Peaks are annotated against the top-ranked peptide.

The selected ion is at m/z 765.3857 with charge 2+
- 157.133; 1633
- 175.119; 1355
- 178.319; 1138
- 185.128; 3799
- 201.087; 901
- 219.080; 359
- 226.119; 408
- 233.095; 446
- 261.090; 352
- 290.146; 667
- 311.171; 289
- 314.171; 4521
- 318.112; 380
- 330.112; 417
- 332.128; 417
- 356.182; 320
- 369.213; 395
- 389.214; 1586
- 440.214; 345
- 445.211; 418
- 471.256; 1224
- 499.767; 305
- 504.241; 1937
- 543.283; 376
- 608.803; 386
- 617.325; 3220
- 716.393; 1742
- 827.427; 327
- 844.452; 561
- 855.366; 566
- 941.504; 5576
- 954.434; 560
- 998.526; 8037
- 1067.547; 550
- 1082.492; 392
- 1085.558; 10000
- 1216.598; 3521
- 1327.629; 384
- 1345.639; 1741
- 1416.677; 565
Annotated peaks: 175.119 = y1, 290.146 = y2, 389.214 = y3, 504.241 = y4, 617.325 = y5, 716.393 = y6, 844.452 = y7, 941.504 = y8, 471.256 = y8^2, 998.526 = y9, 499.767 = y9^2, 1085.558 = y10, 543.283 = y10^2, 1216.598 = y11, 608.803 = y11^2, 1345.639 = y12, 1416.677 = y13, 185.128 = b2, 314.171 = b3, 445.211 = b4, 827.427 = y7-NH3, 1067.547 = y10-H2O, 1327.629 = y12-H2O, 157.133 = a2, 201.087 = internal AE, 219.080 = internal MS, 226.119 = internal PQ, 233.095 = internal EM-CO, 261.090 = internal EM, 332.128 = internal AEM
ID: LAEMSGPQVLDVDR 99%
Modifications: none
Matched intensity: 92%
Neutral mass: 1528.757 Da

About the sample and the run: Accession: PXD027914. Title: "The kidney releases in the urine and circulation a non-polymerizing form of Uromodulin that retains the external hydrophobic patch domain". The digest was prepared with trypsin. Fragmentation method: HCD.